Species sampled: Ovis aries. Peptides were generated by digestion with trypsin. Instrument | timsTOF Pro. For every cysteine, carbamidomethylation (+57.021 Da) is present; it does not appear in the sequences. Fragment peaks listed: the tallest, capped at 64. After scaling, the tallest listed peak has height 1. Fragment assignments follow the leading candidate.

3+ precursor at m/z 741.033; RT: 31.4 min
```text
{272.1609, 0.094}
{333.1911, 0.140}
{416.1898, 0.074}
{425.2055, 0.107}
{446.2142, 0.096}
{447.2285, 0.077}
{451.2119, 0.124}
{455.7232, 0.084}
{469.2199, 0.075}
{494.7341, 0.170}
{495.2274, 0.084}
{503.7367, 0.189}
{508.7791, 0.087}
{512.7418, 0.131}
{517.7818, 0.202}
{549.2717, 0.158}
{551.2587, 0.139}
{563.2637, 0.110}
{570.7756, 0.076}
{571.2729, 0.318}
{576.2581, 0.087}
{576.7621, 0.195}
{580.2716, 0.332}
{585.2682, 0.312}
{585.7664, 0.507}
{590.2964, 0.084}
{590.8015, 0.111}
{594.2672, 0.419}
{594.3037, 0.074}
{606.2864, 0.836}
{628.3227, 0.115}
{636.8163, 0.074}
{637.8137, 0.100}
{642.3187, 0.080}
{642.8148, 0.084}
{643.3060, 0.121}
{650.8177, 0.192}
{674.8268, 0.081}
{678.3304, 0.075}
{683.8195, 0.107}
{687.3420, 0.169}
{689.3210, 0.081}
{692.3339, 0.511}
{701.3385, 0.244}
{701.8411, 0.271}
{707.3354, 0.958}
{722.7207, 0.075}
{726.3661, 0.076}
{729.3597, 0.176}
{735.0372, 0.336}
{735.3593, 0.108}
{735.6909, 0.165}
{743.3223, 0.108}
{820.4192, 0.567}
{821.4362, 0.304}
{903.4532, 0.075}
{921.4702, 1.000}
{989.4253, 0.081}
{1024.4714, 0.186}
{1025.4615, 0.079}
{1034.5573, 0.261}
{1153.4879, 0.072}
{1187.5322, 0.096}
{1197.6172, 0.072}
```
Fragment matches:
m/z 333.1911: y2 +WK
m/z 549.2717: y4 +SE
m/z 606.2864: y5 +G
m/z 707.3354: y6 +T
m/z 820.4192: y7 +L
m/z 921.4702: y8 +T
m/z 1034.5573: y9 +L
m/z 517.7818: y9^2
m/z 1197.6172: y10 +Y
m/z 642.8148: y11^2 +S
m/z 469.2199: b9^2
m/z 1024.4714: b10 +S
m/z 512.7418: b10^2
m/z 1187.5322: b11 +Y
m/z 594.2672: b11^2
m/z 650.8177: b12^2 +L
m/z 701.3385: b13^2 +T
m/z 689.3210: y6-18
m/z 903.4532: y8-18
m/z 508.7791: y9-18^2
m/z 590.2964: y10-18^2
m/z 590.8015: y10-17^2
m/z 503.7367: b10-18^2
m/z 585.2682: b11-18^2
m/z 585.7664: b11-17^2
m/z 692.3339: b13-18^2
m/z 735.0372: parent-18^3
m/z 735.3593: parent-17^3
m/z 272.1609: LTG internal
m/z 701.8411: b13^2 M+1
m/z 735.6909: parent-17^3 M+1
Putative peptide: QSNSKYAASSYLTLTGSEWK
Probability: 90%
Cleavages seen: 9 of 19
Residues whose order the peaks leave open: Q1-S9, S17-E18, W19-K20